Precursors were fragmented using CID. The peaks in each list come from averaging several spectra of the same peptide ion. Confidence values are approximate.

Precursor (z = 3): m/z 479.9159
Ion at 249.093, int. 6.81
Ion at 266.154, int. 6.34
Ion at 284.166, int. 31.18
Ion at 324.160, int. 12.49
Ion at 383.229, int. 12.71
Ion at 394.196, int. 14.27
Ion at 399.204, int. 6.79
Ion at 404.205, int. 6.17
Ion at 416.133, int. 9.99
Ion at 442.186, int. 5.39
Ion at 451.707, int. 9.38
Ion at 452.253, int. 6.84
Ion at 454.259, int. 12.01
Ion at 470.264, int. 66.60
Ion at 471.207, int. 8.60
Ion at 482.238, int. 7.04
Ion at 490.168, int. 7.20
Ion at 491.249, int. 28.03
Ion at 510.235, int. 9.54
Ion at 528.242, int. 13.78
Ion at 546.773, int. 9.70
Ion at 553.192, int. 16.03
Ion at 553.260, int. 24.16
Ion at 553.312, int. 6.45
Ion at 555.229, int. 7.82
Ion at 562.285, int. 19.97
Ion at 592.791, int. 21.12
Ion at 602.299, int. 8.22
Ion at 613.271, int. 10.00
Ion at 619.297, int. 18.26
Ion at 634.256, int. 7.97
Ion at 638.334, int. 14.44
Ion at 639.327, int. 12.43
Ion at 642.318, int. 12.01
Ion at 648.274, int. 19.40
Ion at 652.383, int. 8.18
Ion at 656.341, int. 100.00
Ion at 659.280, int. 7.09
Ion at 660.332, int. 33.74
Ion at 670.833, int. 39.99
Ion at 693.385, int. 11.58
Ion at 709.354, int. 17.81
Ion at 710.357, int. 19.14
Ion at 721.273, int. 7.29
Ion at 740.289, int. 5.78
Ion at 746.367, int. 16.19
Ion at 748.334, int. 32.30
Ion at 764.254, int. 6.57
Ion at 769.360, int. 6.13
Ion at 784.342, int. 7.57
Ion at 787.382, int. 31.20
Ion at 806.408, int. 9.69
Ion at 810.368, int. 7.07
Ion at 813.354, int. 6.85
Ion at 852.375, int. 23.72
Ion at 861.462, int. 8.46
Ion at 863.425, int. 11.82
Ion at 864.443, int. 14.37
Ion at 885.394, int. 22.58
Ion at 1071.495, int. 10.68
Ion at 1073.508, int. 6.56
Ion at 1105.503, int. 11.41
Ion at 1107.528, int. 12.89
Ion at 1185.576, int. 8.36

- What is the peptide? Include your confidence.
  PGVLSVHEGNDVSK, 99%

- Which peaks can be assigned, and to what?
  619.297 (y6), 748.334 (y7), 885.394 (y8), 1071.495 (y10), 592.791 (y11++), 642.318 (y12++), 670.833 (y13++), 454.259 (b5), 1105.503 (b11), 553.260 (b11++), 324.160 (internal SVH), 416.133 (internal EGND)

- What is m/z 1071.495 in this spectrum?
  At m/z 1071.495 the ion is y10, which denotes the last 10 residues (SVHEGNDVSK), charge 1+.

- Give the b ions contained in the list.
  b5 and b11.